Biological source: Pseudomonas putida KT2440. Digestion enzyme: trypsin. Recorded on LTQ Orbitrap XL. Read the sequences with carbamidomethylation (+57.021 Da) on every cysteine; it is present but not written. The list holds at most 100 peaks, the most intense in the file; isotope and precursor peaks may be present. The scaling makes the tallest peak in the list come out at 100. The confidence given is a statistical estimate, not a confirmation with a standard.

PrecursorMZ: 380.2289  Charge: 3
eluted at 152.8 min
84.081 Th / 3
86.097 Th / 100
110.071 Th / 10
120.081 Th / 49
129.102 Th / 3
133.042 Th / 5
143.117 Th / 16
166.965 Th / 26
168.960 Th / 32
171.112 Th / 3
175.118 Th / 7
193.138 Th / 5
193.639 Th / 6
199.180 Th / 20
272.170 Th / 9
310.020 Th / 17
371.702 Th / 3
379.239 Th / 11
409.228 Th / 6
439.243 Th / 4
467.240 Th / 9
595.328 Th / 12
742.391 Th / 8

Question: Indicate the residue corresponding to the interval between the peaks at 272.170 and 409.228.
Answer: Subtraction gives 137.058, which matches the residue mass of histidine (H) (137.059).

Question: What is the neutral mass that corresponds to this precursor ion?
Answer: It is 1137.665 Da, since (m/z − 1.00728) × 3 gives that value.

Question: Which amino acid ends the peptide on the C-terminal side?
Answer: R, arginine.

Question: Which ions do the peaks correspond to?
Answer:
- 86.10: imm. L/I
- 110.07: imm. H
- 120.08: imm. F
- 143.12: internal LG-CO
- 171.11: internal LG
- 175.12: y1
- 199.18: a2
- 272.17: y2
- 371.70: y6++
- 409.23: y3
- 595.33: y5
- 742.39: y6

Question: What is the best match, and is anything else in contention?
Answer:
#1 LLGLFSVHPR 99%

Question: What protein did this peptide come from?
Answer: Cation ABC transporter, ATP-binding protein (PP_3802, Q88GC2), residues 234 to 243.

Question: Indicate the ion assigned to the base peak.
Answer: The identity of the m/z 86.097 peak is imm. L/I: the immonium ion of leucine or isoleucine.